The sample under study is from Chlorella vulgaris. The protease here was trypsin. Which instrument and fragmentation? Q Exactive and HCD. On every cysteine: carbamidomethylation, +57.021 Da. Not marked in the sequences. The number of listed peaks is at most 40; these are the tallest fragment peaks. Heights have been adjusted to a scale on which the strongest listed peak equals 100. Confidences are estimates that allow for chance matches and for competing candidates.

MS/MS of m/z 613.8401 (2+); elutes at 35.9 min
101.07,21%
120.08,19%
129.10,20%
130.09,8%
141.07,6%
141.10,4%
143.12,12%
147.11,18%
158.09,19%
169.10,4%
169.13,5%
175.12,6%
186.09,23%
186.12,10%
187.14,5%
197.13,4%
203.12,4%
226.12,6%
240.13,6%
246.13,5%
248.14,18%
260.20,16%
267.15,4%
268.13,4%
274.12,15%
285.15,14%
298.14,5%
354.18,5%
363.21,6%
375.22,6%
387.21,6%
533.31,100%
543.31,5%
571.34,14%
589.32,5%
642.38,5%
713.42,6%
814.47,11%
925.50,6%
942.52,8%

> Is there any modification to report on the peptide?
No, nothing to report.

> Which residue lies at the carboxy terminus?
Residue: lysine (K).

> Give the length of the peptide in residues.
12 residues long.

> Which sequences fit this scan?
NAVQTAAPVVEK
Estimated confidence: 99%
Could also be: none in contention

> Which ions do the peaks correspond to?
imm Q 101.07
y1-H2O+ 129.10
y1-NH3+ 130.09
y1+ 147.11
a2+ 158.09
b2+ 186.09
int(AAP) 240.13
b3-H2O+ 267.15
b3-NH3+ 268.13
b3+ 285.15
y3+ 375.22
y5+ 571.34
y6+ 642.38
y7+ 713.42
y8+ 814.47
y9-NH3+ 925.50
y9+ 942.52

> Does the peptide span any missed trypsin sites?
It has none.

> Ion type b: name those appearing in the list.
b2 and b3.